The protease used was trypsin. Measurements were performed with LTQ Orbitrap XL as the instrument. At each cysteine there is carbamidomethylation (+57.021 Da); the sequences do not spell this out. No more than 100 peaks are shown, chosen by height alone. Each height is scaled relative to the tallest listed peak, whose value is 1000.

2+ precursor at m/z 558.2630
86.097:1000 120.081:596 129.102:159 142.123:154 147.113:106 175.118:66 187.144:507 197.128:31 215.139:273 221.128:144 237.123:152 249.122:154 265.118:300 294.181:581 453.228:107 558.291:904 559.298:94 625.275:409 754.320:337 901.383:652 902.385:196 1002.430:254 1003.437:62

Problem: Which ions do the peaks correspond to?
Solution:
- 86.097: immonium L/I
- 120.081: immonium F
- 175.118: y1
- 187.144: a2
- 197.128: b2-H2O
- 215.139: b2
- 221.128: internal TF-CO
- 249.122: internal TF
- 453.228: y3
- 625.275: y5
- 754.320: y6
- 901.383: y7
- 902.385: y7 iso1
- 1002.430: y8
- 1003.437: y8 iso1

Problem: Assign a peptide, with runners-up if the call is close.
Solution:
1) ITFEGDFMR, probability 99%

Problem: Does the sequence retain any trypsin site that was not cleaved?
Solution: None.